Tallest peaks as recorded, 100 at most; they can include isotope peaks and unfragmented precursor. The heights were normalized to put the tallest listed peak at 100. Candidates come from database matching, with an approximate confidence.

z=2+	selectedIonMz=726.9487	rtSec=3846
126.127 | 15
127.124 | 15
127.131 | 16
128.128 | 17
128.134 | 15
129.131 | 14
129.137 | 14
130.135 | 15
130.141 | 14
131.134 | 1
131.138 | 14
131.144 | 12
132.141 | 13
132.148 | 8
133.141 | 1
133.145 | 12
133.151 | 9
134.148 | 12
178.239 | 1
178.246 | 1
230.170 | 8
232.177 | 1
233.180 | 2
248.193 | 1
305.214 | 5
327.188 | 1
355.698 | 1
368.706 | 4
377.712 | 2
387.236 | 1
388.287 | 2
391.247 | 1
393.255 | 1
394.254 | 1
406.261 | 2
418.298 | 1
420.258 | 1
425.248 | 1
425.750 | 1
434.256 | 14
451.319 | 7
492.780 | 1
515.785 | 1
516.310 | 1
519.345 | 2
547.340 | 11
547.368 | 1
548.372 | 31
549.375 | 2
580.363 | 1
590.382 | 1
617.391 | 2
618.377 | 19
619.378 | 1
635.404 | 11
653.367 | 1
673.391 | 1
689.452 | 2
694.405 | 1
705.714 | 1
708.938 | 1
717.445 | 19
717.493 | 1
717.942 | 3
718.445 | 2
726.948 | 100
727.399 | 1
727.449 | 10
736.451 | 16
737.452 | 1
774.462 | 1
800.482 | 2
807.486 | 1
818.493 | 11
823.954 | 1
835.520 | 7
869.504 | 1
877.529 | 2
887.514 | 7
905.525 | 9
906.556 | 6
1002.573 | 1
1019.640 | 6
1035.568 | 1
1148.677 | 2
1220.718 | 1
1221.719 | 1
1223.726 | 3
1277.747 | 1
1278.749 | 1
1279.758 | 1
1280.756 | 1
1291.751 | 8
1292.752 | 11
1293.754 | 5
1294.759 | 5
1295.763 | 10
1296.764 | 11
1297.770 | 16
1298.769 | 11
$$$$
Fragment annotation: 451.32 = y1 +K(+304.21); 548.37 = y2 +P; 635.40 = y3 +S; 736.45 = y4 +T; 835.52 = y5 +V; 906.56 = y6 +A; 1019.64 = y7 +L; 434.26 = b1 +(+304.21)-E; 547.34 = b2 +L; 618.38 = b3 +A; 717.45 = b4 +V; 818.49 = b5 +T; 905.53 = b6 +S; 1002.57 = b7 +P; 617.39 = y3-H2O; 718.45 = y4-H2O; 800.48 = b5-H2O; 887.51 = b6-H2O; 406.26 = a1; 519.35 = a2; 590.38 = a3; 689.45 = a4; 877.53 = a6; 726.95 = prec(2+); 305.21 = cleaved tag; 126.13 = tag reporter; 127.12 = tag reporter; 127.13 = tag reporter; 128.13 = tag reporter; 128.13 = tag reporter; 129.13 = tag reporter; 129.14 = tag reporter; 130.14 = tag reporter; 130.14 = tag reporter; 131.13 = tag reporter; 131.14 = tag reporter; 131.14 = tag reporter; 132.14 = tag reporter; 132.15 = tag reporter; 133.14 = tag reporter; 133.15 = tag reporter; 133.15 = tag reporter; 134.15 = tag reporter; 549.38 = y2 13C; 619.38 = b3 13C; 727.45 = prec(2+) 13C; 737.45 = y4 13C
Ranking:
#1 (+304.21)-ELAVTSPK(+304.21) | 99%
Elemental formula: C53[13C]14H115N11[15N]4O19 | Monoisotopic mass: 1451.8845 Da | Explained intensity: 79% | Backbone bonds with an ion: 7 of 7 | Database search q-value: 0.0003 | From protein: Protein N-terminal asparagine amidohydrolase (NTAN1, Q96AB6) | Position in protein: 53-60 | Organism: Homo sapiens | Precursor neutral mass: 1451.883 Da | Order taken from the database: none

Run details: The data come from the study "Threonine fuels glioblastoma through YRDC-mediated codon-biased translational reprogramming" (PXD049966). Material from Homo sapiens was analysed. The sample was digested using trypsin. Spectra were recorded on Orbitrap Fusion Lumos using HCD fragmentation.